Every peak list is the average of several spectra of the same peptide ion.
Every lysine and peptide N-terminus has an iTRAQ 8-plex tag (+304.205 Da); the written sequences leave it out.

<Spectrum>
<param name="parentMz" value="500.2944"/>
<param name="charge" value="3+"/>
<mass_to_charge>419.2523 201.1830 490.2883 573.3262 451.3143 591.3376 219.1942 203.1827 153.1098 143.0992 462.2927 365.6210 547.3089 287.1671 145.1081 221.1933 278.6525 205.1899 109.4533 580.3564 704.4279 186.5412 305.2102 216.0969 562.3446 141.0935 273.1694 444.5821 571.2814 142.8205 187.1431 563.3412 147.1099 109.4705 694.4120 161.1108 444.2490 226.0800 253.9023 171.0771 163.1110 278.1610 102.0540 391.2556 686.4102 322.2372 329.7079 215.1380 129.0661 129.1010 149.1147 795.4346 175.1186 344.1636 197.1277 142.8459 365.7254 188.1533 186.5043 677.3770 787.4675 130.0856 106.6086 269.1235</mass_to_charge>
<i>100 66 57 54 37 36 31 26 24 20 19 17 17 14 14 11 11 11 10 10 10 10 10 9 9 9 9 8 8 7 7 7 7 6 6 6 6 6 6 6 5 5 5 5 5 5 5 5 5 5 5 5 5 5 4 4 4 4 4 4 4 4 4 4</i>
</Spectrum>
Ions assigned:
| m/z | ion |
|---|---|
| 451.3143 | y1 |
| 580.3564 | y2 |
| 795.4346 | y4 |
| 419.2523 | b1 |
| 490.2883 | b2 |
| 591.3376 | b3 |
| 704.4279 | b4 |
| 562.3446 | y2-H2O |
| 677.3770 | y3-NH3 |
| 573.3262 | b3-H2O |
| 686.4102 | b4-H2O |
| 391.2556 | a1 |
| 462.2927 | a2 |
| 563.3412 | a3 |
| 187.1431 | internal TL-CO |
| 197.1277 | internal TL-H2O |
| 215.1380 | internal TL |
| 216.0969 | internal TN |
| 102.0540 | immonium E |
| 305.2102 | whole tag |
Putative peptide: NATLTNEK
Match confidence: high
Chemical formula: C50[13C]14H111N17[15N]2O21 | Monoisotopic mass: 1497.8612 Da | Share of listed intensity explained: 47% | Cleavages seen: 6 of 7 | Residues the ladder does not order: T5-N6

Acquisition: Species sampled: Arabidopsis thaliana. Precursor fragmentation: HCD.